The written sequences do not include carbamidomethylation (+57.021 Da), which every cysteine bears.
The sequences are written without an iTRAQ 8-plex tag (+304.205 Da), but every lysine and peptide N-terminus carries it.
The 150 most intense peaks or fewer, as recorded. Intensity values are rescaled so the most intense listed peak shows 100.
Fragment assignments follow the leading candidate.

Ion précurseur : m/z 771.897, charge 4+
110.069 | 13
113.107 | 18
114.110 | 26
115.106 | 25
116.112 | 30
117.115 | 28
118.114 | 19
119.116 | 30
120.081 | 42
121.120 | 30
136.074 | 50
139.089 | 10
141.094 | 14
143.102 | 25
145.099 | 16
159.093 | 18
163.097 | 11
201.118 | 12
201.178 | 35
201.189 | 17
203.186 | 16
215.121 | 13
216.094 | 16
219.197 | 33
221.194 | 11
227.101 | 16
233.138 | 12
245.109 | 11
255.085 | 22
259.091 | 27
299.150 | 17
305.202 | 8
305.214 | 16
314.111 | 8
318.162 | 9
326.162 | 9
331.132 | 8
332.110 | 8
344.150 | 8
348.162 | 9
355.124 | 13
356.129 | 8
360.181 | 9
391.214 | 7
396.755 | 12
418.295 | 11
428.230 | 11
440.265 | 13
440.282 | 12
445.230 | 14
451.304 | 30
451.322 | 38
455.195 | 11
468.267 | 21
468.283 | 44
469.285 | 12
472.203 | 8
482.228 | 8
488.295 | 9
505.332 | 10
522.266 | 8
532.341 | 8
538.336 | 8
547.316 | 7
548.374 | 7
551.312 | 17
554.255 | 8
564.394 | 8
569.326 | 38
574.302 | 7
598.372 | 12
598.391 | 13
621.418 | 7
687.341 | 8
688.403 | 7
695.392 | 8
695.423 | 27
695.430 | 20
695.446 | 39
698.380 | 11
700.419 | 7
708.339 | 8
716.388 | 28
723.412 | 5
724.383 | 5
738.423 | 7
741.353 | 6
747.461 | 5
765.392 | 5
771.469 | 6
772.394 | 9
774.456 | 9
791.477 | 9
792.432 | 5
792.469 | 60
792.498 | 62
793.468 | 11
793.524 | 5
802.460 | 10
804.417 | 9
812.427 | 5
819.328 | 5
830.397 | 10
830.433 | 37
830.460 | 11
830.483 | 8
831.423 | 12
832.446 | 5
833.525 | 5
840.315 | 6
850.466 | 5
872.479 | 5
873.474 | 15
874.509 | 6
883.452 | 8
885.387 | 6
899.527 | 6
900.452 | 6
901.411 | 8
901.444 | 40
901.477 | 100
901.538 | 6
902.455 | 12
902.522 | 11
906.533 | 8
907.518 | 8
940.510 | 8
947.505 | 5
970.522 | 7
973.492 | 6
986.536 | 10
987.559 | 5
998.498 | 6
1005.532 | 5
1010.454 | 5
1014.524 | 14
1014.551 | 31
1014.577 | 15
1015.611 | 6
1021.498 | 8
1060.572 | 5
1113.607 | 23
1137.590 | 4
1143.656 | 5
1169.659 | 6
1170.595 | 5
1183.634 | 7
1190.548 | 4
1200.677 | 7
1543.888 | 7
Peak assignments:
m/z 451.322: y1 +K
m/z 598.391: y2 +F
m/z 695.446: y3 +P
m/z 792.498: y4 +P
m/z 396.755: y4++
m/z 906.533: y5 +N
m/z 468.283: b1 +Y
m/z 569.326: b2 +T
m/z 716.388: b3 +F
m/z 830.433: b4 +N
m/z 901.477: b5 +A
m/z 1014.551: b6 +L
m/z 1113.607: b7 +V
m/z 1200.677: b8 +S
m/z 551.312: b2-H2O
m/z 698.380: b3-H2O
m/z 812.427: b4-H2O
m/z 883.452: b5-H2O
m/z 1183.634: b8-NH3
m/z 440.282: a1
m/z 688.403: a3
m/z 332.110: internal DDT
m/z 344.150: internal DLD
m/z 472.203: internal QDLD
m/z 136.074: Imm-Y
m/z 305.214: tag ion
m/z 113.107: tag reporter
m/z 114.110: tag reporter
m/z 115.106: tag reporter
m/z 116.112: tag reporter
m/z 117.115: tag reporter
m/z 118.114: tag reporter
m/z 119.116: tag reporter
m/z 121.120: tag reporter
m/z 469.285: b1 M+1
Proposed peptide: YTFNALVSQQDLDDTYNPPFK
Probability correct: 99%
Other candidates: none close
Mods: only the fixed ones; Molecular formula: C127[13C]14H210N32[15N]2O43; Calculated mass: 3083.5701 Da; Cleavages seen: 13 of 20; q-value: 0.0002; Protein match: Fibronectin type III-like domain-containing protein (Ahy_A03g010535, A0A445DMM1); Residues: 247-267; Observed mass: 3083.559 Da; Residues whose order the peaks leave open: Q9-Y16

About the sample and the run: Sample species: Arachis hypogaea. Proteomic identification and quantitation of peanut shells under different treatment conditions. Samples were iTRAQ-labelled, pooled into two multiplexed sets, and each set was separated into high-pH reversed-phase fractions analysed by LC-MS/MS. The sample: run type: fraction series; material: shell; extract: high-pH reversed-phase peptide fraction; itraq channels: mixed treatment conditions. Proteolysis was carried out with trypsin. Instrument = TripleTOF 5600.